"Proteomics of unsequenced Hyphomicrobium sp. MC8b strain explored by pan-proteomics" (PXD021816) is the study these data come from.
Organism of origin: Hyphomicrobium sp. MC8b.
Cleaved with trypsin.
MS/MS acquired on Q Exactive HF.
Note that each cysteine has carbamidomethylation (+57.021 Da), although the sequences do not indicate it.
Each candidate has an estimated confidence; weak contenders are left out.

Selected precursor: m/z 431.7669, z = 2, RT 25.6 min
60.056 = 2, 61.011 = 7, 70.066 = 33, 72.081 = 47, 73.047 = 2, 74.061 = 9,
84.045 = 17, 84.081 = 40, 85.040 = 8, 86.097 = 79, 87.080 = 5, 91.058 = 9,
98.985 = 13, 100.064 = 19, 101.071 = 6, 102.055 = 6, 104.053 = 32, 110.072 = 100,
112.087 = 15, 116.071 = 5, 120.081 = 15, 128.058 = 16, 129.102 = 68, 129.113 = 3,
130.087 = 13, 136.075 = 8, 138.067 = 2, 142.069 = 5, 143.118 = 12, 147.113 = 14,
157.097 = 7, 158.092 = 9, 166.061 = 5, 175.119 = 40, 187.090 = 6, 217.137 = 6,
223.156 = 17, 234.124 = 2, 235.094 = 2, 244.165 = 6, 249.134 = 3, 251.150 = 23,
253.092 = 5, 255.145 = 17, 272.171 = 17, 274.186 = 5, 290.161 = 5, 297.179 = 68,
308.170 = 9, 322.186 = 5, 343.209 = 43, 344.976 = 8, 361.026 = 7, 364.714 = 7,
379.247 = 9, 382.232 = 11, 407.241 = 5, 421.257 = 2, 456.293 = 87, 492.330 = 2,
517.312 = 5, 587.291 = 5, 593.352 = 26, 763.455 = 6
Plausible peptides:
1. VGLHLAPR (99%)
PTMs: none
Elemental formula: C39H67N13O9
Precursor mass error: +0.9 ppm
Cleavages seen: 7 of 7
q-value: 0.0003
Order not shown by the fragments: none
Identified fragments:
  70.07 imm. P
  72.08 imm. V
  86.10 imm. L/I
  110.07 imm. H
  112.09 imm. R-NH3
  129.10 a2
  129.11 imm. R
  157.10 b2
  158.09 y1-NH3
  175.12 y1
  223.16 internal LH-CO
  251.15 internal LH
  255.15 y2-NH3
  272.17 y2
  297.18 y5++
  308.17 internal GLH
  322.19 internal HLA
  343.21 y3
  379.25 a4
  382.23 y7++
  407.24 b4
  421.26 internal GLHL
  456.29 y4
  593.35 y5
  763.46 y7